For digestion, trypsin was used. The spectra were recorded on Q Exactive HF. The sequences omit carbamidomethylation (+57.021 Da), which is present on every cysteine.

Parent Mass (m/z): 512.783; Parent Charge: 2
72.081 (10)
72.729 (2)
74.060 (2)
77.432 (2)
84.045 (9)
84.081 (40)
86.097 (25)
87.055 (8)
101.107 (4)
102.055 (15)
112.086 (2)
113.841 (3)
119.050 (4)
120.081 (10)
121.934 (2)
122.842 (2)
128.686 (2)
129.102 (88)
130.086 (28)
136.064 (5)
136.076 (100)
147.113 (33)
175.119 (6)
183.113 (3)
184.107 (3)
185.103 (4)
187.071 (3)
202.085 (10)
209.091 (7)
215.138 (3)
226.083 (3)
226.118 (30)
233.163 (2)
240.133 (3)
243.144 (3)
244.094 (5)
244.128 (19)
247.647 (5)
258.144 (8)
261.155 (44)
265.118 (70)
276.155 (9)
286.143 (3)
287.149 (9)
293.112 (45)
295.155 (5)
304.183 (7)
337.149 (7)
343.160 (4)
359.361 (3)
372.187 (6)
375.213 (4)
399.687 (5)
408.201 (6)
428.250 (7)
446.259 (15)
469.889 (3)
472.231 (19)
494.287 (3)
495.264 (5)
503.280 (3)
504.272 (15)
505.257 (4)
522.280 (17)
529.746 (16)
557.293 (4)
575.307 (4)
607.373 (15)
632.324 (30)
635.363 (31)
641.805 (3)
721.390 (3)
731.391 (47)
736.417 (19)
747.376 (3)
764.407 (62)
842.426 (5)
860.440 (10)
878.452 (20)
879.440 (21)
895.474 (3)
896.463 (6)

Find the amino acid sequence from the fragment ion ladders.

Precursor: m/z 512.783; charge: 2+; neutral mass: 1023.551 Da.

Beginning at water plus a proton (19.018), read the y ions from the C-terminus:
y1 147.113: +128.095 = K
y2 261.155: +114.042 = N
y4 503.280: +242.125 = a gap, perhaps E + L/I, or K + N
y6 721.390: +218.110 = a gap, perhaps A + F
Last y -> MH+ (whole peptide): 303.17 = a gap, perhaps F + R

For the b series, read from the N-terminus and start from a proton (1.007):
b ion 375.213: +374.206 = residues left unassigned
b ion 522.280: +147.067 = F
b ion 635.363: +113.083 = L/I
b ion 764.407: +129.044 = E
b ion 878.452: +114.045 = N
Beyond the last b ion, up to the whole peptide (MH+, less water): 128.10 = K

From b 375.213, y 721.390 and the neutral mass: 71.04 = A

From these steps alone: <303.17>AFLENK. Any L could be I.

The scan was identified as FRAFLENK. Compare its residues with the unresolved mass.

FR weighs 303.170, for the gap of 303.17.
The whole peptide comes to 1023.550 Da, against 1023.551 measured.

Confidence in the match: 0.99
Ions assigned: 84.045 immonium E-18 | 84.081 immonium K-17 | 86.097 immonium L/I | 87.055 immonium N | 101.107 immonium K | 102.055 immonium E | 112.086 immonium R-17 | 120.081 immonium F | 129.102 y(1)-18 | 130.086 y(1)-17 | 147.113 y(1) | 243.144 y(2)-18 | 244.128 y(2)-17 | 261.155 y(2) | 287.149 b(2)-17 | 372.187 y(3)-18 | 375.213 b(3) | 494.287 a(4) | 503.280 y(4) | 504.272 p-17(2+) | 505.257 b(4)-17 | 522.280 b(4) | 607.373 a(5) | 635.363 b(5) | 721.390 y(6) | 736.417 a(6) | 747.376 b(6)-17 | 764.407 b(6) | 860.440 b(7)-18 | 878.452 b(7)